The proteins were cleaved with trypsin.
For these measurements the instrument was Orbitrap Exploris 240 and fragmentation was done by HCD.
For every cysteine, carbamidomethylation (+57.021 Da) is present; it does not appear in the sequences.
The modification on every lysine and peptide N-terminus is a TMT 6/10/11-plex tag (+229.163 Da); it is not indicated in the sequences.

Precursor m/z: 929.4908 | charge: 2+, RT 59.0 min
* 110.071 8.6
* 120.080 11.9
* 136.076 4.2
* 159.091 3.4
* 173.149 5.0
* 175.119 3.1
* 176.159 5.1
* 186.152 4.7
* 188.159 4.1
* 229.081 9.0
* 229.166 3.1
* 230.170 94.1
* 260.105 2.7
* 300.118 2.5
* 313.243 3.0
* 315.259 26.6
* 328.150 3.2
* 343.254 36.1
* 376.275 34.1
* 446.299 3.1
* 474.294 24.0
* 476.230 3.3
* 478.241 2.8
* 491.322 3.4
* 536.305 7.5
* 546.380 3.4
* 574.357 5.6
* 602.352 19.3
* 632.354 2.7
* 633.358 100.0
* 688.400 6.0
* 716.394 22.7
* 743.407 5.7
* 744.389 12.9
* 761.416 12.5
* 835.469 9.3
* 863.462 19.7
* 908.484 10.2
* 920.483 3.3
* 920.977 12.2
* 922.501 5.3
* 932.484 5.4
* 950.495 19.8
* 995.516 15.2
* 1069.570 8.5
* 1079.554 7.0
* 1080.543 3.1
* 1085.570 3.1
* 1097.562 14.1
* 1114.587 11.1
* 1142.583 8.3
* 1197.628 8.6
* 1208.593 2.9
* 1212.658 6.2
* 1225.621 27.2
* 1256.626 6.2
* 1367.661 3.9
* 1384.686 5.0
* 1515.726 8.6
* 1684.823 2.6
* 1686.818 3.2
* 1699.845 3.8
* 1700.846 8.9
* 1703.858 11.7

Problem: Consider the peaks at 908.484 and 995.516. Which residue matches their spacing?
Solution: Peak-to-peak difference 87.032; matches serine (S), residue mass 87.032.

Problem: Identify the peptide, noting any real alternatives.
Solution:
1. IMQNFSFQPCK (prob. 99%)

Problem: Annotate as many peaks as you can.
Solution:
633.36	y3
230.17	whole tag
343.25	b1
376.28	y1
1225.62	b8
315.26	a1
474.29	b2
716.39	b4
950.50	b6
863.46	b5
602.35	b3
995.52	y6
1097.56	b7
744.39	y4-NH3
761.42	y4
920.98	parent-NH3++
120.08	Imm-F
908.48	y5
835.47	a5
1197.63	a8
1515.73	y10
1069.57	a7
1142.58	y7
536.31	y2
1079.55	b7-H2O
1256.63	y8
688.40	a4
743.41	y4-H2O
574.36	a3
932.48	b6-H2O
922.50	a6
1384.69	y9
1367.66	y9-NH3
920.48	parent-H2O++
446.30	a2
1080.54	b7-NH3
1208.59	b8-NH3
260.11	int. MQ

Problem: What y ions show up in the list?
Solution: y1, y2, y3, y4, y5, y6, y7, y8, y9 and y10.

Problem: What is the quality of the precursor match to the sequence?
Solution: The calculated m/z equals 929.4914; accordingly, the error equals -0.7 ppm.

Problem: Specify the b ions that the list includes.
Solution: b1, b2, b3, b4, b5, b6, b7 and b8.